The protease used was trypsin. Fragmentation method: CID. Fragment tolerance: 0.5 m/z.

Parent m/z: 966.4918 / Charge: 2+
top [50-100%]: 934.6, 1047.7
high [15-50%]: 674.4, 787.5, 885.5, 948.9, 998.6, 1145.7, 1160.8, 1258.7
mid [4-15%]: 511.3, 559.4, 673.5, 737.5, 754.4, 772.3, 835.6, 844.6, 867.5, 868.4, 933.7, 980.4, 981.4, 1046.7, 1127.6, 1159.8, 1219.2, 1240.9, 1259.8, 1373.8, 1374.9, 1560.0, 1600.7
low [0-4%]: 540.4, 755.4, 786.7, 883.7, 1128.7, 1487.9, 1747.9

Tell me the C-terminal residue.
Arginine, symbol R.

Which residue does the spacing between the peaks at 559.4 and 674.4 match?
Taking the difference yields 115.0, in agreement with aspartate (D), residue mass 115.0.

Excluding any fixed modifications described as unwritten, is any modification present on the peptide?
Yes, specifically a heavy SILAC label on R16.

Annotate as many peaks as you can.
559.4 y4, 674.4 y5, 787.5 y6, 934.6 y7, 1047.7 y8, 1160.8 y9, 1259.8 y10, 1374.9 y11, 1560.0 y13, 844.6 y14++, 673.5 b6, 772.3 b7, 885.5 b8, 998.6 b9, 1145.7 b10, 1258.7 b11, 1373.8 b12, 1487.9 b13, 1600.7 b14, 1747.9 b15, 835.6 y14-H2O++, 540.4 b5-H2O, 754.4 b7-H2O, 867.5 b8-H2O, 1127.6 b10-H2O

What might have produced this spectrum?
DEQGQDVLLFIDNIFR[Label:13C(6)15N(4)]
Conf.: confident, 99%

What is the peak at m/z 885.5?
At m/z 885.5: b8, corresponding to the first 8 residues (DEQGQDVL), charge 1+.